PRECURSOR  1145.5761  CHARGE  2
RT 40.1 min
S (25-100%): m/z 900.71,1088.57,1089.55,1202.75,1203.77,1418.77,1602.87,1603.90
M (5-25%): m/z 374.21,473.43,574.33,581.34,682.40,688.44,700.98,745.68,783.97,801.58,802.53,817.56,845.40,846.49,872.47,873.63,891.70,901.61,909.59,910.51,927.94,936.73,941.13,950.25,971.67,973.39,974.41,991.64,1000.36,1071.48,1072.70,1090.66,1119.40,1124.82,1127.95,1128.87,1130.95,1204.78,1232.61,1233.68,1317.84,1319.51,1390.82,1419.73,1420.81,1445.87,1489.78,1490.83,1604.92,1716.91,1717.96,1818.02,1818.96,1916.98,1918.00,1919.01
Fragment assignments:
y3	374.21
y4	473.43
y5	574.33
y6	688.44
y7	801.58
y8	872.47
y9	971.67
y12	1202.75
y13	1317.84
y15	1445.87
b5	581.34
b6	682.40
b7	845.40
b9	973.39
b10	1088.57
b12	1232.61
b13	1319.51
b14	1418.77
b15	1489.78
b16	1602.87
b17	1716.91
b18	1818.02
b18++	909.59
b19	1916.98
b21++	1072.70
b10-NH3	1071.48
a7	817.56
b7 13C	846.49
y8 13C	873.63
b9 13C	974.41
b10 13C	1089.55
y12 13C	1203.77
b12 13C	1233.68
b14 13C	1419.73
b15 13C	1490.83
b16 13C	1603.90
b17 13C	1717.96
b18 13C	1818.96
b19 13C	1918.00
ID: RGGFYTYGADGSSVALNTVVQK
Match probability: 99%
Calculated mass: 2289.1390 Da
Mass error: -0.6 ppm
Cleavages seen: 14 of 21
From protein: 3-hydroxyacyl-CoA dehydrogenase C-terminal domain-containing protein (Tb10.70.3190, Q38BJ2)
Observed mass: 2289.138 Da

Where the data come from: The biological source of the sample is Trypanosoma brucei brucei TREU927. Sample conditions: strain: TREU927; material: affinity-purified mitoribosomal small subunit assembly intermediate. Cleavage enzyme: trypsin. The measurements were made on LTQ Orbitrap Elite. Fragments were measured at unit resolution, so match them within 0.5 m/z.